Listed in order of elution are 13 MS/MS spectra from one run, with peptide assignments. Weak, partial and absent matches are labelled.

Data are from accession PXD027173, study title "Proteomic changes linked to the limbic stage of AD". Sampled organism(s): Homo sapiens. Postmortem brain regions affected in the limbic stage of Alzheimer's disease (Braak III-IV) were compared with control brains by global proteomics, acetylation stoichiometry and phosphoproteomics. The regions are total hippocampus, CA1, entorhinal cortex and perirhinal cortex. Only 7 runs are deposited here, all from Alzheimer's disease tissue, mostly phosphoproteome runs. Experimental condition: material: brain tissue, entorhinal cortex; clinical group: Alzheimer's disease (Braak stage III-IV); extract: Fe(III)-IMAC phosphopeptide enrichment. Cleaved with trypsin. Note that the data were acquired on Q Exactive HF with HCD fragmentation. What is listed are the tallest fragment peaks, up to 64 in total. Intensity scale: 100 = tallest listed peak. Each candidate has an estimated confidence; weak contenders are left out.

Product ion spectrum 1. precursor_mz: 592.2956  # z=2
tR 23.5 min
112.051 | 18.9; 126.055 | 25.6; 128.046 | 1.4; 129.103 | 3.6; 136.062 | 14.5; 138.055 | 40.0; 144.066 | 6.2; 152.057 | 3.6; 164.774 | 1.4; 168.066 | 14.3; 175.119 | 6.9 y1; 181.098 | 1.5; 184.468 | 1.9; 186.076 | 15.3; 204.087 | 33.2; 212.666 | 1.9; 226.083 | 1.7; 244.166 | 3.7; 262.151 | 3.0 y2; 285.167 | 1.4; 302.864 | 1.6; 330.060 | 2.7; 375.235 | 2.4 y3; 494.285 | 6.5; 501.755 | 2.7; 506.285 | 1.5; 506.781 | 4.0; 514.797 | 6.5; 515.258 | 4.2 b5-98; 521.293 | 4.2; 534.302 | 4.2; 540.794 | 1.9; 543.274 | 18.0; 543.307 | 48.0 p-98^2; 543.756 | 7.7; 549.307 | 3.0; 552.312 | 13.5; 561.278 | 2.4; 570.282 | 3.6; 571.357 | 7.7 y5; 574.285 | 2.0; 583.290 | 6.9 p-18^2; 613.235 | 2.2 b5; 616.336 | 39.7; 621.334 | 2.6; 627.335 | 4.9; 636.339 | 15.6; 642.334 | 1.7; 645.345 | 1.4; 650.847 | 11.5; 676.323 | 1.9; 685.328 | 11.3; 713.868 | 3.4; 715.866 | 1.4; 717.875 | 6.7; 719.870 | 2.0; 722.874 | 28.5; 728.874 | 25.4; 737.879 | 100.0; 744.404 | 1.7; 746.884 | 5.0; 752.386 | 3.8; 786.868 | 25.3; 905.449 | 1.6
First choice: TTSRS(+79.97)PVLSR, tentative or T(+79.97)TSRSPVLSR, speculative or TTS(+79.97)RSPVLSR, speculative

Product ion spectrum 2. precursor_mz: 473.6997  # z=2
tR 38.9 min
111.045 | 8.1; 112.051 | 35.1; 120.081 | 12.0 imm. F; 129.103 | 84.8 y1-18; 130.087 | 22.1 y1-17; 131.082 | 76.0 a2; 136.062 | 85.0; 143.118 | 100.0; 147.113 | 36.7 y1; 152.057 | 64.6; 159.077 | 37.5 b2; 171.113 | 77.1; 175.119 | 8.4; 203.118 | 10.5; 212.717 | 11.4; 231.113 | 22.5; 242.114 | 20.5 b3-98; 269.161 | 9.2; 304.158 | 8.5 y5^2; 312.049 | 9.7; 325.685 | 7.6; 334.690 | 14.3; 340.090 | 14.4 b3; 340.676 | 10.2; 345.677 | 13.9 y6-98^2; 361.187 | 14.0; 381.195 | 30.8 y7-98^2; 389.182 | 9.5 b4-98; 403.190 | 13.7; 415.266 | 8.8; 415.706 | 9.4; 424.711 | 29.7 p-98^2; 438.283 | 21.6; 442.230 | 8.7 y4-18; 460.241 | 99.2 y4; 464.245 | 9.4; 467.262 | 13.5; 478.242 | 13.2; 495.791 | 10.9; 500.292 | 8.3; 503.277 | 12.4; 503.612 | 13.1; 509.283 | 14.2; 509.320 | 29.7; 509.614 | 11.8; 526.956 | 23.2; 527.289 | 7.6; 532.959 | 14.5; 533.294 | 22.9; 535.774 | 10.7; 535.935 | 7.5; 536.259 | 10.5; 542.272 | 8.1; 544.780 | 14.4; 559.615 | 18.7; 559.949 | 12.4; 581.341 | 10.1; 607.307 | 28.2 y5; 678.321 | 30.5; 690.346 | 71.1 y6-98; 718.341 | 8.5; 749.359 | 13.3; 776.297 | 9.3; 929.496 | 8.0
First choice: SAT(+79.97)FPSEK, firm
Modifications: phosphorylation on T3
Elemental formula: C38H60N9O17P

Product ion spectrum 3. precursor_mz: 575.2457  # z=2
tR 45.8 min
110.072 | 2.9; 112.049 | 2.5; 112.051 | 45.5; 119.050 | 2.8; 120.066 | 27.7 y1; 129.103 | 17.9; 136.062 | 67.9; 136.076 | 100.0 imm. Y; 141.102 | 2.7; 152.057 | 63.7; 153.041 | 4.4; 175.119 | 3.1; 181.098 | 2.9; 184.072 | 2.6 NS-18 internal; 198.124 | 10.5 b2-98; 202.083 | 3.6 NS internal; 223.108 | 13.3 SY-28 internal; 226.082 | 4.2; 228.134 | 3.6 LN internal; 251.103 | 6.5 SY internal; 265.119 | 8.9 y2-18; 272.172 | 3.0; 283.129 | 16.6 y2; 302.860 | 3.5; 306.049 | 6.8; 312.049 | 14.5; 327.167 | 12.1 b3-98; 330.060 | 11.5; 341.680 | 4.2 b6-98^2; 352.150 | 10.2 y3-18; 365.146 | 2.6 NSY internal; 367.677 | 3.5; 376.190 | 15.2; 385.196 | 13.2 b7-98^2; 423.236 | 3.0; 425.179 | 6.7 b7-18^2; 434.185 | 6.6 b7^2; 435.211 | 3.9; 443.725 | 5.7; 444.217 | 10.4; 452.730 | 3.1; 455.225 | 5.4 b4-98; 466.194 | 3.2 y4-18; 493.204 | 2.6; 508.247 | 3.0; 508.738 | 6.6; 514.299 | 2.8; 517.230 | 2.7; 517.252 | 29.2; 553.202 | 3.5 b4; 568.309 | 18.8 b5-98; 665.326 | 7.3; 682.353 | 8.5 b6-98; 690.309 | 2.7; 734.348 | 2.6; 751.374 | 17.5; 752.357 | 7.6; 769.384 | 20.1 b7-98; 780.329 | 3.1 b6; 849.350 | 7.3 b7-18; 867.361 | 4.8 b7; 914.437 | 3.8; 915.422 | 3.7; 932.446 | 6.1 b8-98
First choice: S(+79.97)KEQLNSYT, firm
Modifications: phosphorylation on S1
Elemental formula: C45H73N12O21P

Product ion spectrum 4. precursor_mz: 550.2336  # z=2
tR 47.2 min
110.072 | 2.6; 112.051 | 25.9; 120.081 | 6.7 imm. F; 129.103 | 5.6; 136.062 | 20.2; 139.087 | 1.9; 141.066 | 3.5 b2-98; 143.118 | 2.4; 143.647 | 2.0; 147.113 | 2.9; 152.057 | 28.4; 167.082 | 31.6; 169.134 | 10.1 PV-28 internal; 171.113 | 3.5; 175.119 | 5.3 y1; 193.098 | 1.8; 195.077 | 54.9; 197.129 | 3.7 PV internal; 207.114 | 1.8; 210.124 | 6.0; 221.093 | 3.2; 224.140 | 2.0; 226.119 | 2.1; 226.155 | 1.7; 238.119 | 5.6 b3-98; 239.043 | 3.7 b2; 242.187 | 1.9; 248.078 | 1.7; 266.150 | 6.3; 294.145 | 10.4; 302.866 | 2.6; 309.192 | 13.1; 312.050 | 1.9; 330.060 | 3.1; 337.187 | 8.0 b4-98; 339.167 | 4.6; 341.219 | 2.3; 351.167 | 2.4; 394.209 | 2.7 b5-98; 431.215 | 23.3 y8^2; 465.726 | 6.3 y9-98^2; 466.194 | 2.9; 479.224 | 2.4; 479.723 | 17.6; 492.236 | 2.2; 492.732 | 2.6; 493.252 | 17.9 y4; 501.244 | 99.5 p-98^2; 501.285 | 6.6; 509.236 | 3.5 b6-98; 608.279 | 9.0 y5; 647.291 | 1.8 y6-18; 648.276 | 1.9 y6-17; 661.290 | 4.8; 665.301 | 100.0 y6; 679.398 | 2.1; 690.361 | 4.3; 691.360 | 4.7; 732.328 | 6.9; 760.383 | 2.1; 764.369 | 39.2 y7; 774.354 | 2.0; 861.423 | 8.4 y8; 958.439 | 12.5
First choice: AS(+79.97)PVGDGNFR, firm
Modifications: phosphorylation on S2
Elemental formula: C43H67N14O18P

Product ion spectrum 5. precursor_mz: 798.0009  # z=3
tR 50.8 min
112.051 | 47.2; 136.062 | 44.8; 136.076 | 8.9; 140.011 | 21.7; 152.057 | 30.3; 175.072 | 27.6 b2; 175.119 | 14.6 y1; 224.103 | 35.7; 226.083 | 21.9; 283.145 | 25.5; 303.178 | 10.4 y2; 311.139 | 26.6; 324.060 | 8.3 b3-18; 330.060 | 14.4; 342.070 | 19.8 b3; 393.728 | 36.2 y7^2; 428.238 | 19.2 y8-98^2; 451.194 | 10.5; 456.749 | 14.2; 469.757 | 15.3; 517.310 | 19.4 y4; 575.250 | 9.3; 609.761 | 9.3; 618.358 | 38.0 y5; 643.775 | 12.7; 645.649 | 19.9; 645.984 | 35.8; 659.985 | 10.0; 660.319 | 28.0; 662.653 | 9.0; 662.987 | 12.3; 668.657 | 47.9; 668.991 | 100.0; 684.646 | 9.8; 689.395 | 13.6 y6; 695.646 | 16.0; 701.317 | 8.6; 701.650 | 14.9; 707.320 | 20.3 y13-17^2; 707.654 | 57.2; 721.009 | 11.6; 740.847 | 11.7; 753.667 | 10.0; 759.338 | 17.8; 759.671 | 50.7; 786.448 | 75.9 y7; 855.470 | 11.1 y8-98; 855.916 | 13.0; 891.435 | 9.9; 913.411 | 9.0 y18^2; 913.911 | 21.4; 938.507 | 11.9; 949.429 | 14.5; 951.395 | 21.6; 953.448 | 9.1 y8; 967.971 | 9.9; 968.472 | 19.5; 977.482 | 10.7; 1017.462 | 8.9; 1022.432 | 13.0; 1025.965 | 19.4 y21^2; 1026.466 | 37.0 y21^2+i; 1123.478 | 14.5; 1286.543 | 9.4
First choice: SSS(+79.97)PGAGGGHSTSTSTS(+79.97)PATTLQR, fair or S(+79.97)SSPGAGGGHSTSTSTS(+79.97)PATTLQR, speculative

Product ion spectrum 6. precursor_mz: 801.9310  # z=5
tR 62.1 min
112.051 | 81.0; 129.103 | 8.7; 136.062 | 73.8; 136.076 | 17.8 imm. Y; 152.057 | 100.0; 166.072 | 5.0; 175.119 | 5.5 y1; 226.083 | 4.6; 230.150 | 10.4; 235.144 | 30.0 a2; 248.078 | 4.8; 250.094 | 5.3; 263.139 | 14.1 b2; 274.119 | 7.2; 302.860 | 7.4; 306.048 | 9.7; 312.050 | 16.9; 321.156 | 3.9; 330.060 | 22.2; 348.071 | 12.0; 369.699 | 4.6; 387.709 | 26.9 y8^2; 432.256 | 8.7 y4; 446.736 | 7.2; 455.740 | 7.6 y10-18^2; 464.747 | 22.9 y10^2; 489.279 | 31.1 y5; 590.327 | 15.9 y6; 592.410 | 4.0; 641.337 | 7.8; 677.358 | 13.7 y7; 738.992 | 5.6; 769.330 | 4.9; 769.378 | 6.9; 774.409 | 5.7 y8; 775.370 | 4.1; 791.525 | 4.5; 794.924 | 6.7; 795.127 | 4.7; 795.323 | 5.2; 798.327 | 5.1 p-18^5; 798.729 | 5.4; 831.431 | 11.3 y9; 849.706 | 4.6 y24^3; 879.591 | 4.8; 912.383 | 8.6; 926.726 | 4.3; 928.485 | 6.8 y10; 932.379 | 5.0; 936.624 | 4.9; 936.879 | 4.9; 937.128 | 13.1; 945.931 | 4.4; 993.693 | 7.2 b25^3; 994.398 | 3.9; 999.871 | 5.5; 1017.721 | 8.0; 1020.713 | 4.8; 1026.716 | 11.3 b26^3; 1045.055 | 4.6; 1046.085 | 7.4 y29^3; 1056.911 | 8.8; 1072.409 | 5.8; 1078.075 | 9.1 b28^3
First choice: YVTKPNS(+79.97)DDEDDGDEKEDDEEDKDDVPGPSTGGSLR, fair or YVT(+79.97)KPNSDDEDDGDEKEDDEEDKDDVPGPSTGGSLR, speculative

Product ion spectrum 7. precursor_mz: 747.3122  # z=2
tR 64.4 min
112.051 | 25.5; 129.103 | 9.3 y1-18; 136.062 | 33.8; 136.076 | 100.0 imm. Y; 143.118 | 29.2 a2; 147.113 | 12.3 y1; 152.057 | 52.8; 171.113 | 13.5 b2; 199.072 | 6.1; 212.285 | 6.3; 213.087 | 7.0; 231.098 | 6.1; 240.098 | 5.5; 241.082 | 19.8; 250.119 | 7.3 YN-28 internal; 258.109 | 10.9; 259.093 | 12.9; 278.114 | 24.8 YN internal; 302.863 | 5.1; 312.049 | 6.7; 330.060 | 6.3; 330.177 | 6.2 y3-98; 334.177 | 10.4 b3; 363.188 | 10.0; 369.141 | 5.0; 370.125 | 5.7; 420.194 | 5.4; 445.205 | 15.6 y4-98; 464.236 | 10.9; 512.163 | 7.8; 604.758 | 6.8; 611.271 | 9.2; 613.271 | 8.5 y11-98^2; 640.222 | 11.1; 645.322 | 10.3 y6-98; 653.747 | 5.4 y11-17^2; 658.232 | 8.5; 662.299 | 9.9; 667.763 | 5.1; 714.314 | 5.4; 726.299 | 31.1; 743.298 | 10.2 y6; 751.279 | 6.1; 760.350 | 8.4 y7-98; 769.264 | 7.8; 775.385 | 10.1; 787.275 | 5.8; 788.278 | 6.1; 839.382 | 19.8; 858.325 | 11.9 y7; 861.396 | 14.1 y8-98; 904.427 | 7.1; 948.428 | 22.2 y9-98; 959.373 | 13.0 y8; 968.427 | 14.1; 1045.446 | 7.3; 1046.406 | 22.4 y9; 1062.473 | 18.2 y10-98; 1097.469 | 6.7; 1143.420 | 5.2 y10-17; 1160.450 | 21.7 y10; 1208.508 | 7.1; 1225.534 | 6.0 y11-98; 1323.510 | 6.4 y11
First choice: GLYNSTDSLDS(+79.97)NK, good
Modifications: phosphorylation on S11
Elemental formula: C58H93N16O28P

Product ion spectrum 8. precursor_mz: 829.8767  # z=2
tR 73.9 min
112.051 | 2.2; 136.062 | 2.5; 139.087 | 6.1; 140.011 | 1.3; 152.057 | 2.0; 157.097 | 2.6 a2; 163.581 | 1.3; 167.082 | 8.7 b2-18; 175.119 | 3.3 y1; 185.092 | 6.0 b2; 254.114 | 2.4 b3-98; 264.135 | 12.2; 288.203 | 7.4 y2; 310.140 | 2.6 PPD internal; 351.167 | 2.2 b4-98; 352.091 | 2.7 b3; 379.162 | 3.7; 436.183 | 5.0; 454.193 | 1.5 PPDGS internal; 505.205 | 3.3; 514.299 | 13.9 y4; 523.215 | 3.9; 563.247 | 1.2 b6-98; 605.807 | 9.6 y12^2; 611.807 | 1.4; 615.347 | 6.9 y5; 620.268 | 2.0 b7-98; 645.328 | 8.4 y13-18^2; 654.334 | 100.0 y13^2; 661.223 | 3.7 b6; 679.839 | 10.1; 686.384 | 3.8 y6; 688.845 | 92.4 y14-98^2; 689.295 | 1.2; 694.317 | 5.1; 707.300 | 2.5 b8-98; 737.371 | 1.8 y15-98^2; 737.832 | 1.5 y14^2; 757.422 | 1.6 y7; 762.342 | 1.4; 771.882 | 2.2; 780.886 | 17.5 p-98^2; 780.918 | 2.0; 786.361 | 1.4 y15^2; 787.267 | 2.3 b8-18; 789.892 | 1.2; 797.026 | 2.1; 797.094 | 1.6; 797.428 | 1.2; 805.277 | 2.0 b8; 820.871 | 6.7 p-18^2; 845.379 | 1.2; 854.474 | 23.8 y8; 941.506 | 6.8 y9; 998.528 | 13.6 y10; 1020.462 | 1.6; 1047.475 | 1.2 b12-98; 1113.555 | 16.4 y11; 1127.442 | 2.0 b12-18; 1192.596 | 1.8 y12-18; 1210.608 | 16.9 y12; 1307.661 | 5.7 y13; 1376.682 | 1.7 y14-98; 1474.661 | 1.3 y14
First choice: SPS(+79.97)PPDGSPAATPEIR, firm
Modifications: phosphorylation on S3
Elemental formula: C67H108N19O28P

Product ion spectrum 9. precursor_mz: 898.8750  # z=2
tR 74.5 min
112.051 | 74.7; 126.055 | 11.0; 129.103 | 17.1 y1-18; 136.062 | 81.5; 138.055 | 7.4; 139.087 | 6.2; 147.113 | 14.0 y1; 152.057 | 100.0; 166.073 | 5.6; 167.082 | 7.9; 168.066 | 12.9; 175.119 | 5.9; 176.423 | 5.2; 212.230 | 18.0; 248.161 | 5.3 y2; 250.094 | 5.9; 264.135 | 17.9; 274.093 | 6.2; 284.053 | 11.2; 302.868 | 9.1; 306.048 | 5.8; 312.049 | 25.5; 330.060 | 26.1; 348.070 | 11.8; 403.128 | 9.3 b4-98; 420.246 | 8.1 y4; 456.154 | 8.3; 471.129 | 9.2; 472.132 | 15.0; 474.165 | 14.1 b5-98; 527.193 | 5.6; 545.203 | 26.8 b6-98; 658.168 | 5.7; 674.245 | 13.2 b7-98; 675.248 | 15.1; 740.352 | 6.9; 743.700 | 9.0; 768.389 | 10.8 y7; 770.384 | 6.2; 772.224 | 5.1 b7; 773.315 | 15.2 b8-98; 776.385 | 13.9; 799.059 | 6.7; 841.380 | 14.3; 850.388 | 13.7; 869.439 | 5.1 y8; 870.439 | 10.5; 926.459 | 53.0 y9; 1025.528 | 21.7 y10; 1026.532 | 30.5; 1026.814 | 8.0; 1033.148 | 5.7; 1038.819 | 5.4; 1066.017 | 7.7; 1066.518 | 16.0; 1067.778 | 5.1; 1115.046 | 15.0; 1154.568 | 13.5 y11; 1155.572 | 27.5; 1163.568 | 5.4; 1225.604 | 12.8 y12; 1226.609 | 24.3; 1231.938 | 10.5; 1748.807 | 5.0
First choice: DSMS(+79.97)AAEVGTGQYATTK, fair or DS(+79.97)MSAAEVGTGQYATTK, speculative

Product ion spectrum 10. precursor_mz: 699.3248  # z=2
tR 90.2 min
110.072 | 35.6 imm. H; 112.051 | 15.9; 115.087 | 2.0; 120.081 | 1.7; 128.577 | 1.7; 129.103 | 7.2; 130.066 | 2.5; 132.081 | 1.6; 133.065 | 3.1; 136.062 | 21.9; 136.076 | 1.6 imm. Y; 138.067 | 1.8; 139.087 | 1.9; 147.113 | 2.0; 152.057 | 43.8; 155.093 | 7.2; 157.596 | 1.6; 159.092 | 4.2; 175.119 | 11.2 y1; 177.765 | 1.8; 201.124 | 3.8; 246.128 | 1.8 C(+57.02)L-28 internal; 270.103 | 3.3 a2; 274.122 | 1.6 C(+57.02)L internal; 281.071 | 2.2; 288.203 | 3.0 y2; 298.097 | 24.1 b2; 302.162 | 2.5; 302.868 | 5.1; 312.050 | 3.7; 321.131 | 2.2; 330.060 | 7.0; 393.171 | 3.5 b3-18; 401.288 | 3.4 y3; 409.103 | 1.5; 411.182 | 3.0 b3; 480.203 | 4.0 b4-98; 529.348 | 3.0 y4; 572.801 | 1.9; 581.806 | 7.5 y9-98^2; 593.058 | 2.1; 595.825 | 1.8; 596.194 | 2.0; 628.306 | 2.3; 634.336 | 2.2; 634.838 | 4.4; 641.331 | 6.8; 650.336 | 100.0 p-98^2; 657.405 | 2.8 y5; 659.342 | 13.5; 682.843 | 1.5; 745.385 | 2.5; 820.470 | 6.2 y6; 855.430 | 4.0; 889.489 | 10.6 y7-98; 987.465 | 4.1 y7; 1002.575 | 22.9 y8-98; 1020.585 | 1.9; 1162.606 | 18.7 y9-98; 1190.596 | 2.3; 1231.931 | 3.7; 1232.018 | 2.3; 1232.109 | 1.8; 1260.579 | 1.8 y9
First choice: HC(+57.02)LS(+79.97)YQQLLR, firm
Modifications: carbamidomethylation on C2 and phosphorylation on S4
Elemental formula: C57H93N18O19PS

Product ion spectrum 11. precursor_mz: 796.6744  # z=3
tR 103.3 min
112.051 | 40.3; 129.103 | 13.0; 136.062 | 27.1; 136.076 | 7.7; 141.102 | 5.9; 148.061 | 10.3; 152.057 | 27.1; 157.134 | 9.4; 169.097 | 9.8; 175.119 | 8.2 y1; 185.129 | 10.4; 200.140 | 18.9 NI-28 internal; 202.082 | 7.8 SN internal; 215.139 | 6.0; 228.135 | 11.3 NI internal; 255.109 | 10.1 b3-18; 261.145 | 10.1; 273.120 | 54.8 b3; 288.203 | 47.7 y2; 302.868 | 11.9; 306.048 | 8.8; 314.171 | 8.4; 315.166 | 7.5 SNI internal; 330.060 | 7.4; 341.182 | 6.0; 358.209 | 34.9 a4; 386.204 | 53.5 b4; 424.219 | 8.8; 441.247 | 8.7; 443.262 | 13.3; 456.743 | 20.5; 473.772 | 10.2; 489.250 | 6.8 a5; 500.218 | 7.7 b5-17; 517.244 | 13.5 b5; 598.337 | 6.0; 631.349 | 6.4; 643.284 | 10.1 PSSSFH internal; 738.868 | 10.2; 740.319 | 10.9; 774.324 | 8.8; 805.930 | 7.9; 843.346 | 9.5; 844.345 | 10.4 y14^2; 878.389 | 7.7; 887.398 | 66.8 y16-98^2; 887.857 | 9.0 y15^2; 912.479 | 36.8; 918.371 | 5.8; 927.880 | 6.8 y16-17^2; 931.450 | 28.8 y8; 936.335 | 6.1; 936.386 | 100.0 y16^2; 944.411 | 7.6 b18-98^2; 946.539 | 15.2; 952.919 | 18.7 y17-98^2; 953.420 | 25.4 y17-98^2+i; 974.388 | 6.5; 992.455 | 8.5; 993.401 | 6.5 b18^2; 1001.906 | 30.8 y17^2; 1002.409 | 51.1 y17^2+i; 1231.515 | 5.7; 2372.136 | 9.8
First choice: ASNIMPSSSFHMS(+79.97)PTSNEDLR, good
Modifications: phosphorylation on S13
Elemental formula: C95H151N28O38PS2

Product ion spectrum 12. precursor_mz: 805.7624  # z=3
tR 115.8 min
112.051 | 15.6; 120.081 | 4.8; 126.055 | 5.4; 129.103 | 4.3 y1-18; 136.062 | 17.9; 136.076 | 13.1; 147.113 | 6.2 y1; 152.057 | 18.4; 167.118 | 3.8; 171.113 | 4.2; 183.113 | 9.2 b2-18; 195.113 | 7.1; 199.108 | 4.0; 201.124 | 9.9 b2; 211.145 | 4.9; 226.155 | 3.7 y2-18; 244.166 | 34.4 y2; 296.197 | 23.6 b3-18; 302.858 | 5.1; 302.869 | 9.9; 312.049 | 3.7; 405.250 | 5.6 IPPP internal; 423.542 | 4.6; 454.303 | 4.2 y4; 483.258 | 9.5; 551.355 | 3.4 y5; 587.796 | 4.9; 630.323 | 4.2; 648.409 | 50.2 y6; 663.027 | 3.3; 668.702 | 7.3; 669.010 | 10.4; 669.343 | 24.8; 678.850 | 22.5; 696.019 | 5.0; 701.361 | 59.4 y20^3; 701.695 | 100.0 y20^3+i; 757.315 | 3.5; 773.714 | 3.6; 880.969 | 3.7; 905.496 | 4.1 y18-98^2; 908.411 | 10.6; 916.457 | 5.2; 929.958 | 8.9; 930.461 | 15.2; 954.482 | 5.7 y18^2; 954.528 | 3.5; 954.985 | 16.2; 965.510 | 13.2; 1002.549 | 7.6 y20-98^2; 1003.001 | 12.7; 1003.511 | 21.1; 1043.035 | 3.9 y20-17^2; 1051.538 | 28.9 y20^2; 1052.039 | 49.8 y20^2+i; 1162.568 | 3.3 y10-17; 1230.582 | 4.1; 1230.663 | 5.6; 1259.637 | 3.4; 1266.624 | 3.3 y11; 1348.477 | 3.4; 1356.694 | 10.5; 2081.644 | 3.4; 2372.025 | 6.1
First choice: VTIPPPSSSVAISNHVT(+79.97)PPPIPK, good or VTIPPPSSSVAIS(+79.97)NHVTPPPIPK, speculative
Modifications: phosphorylation on T17
Elemental formula: C107H176N27O34P

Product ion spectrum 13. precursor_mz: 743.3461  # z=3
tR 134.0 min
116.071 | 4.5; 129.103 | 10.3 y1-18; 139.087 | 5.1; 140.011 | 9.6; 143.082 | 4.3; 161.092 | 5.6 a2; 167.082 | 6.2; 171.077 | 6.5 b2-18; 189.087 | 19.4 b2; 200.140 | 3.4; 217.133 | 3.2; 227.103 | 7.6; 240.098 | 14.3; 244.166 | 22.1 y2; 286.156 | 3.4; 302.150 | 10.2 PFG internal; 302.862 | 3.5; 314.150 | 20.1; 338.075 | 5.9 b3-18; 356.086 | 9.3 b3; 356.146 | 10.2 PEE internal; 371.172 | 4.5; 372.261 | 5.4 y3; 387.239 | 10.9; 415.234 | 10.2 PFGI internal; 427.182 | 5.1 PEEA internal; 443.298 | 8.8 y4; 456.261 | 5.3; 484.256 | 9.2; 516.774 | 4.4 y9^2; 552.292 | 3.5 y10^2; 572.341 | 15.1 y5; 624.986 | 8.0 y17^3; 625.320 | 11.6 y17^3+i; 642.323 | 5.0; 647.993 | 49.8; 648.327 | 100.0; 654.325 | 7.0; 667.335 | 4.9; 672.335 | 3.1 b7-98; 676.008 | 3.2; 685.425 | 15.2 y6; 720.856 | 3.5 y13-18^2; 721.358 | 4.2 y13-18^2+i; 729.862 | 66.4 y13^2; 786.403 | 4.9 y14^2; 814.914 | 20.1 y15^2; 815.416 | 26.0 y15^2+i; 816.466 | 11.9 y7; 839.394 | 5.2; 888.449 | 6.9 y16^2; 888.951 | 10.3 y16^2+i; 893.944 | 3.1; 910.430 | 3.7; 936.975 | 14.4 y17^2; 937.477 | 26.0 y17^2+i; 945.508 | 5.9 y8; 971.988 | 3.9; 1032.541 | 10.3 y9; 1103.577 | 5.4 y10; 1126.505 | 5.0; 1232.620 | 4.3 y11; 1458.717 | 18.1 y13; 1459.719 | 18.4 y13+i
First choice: STS(+79.97)PFGIPEEASEMLEAKPK, good or S(+79.97)TSPFGIPEEASEMLEAKPK, speculative
Modifications: phosphorylation on S3
Elemental formula: C94H151N22O36PS